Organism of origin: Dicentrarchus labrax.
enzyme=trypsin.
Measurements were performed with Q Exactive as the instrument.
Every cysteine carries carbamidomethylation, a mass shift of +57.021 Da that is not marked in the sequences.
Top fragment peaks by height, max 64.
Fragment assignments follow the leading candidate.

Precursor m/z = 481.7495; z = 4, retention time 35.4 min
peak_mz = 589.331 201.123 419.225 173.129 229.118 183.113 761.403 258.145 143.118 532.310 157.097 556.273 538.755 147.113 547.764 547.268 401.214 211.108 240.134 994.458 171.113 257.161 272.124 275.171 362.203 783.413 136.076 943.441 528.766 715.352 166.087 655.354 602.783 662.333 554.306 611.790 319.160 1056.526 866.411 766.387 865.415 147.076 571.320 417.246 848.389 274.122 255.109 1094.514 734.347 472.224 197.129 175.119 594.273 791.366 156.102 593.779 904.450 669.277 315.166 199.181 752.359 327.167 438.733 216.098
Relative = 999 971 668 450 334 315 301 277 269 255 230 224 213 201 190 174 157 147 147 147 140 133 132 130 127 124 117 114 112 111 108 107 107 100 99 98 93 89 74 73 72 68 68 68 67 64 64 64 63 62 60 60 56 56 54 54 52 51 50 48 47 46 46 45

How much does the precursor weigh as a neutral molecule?
With 1.00728 as the proton mass, (m/z − 1.00728) × 4 = 1922.969 Da.

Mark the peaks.
143.118: internal-GL-CO
147.113: y1
171.113: internal-GL
201.123: a2
211.108: b2-H2O
216.098: internal-SQ
229.118: b2
257.161: y2-H2O
258.145: y2-NH3
275.171: y2
315.166: internal-GLGS
327.167: b9³⁺
362.203: y3
401.214: y4-H2O
419.225: y4
532.310: y5
538.755: b10-H2O²⁺
547.764: b10²⁺
571.320: y6-H2O
589.331: y6
602.783: b11-H2O²⁺
611.790: b11²⁺
655.354: y13²⁺
734.347: b6-H2O
752.359: b6
791.366: b7-H2O
904.450: b8-H2O
1094.514: b10

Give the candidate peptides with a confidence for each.
EVEKEHGLGDQIGLGSQK
Match probability: 0.99
Not ruled out: none in contention

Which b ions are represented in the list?
b2, b6, b9, b10 and b11.

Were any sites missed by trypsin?
The missed-cleavage count is 1, with no cut after K4.

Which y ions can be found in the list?
y1, y2, y3, y4, y5, y6 and y13.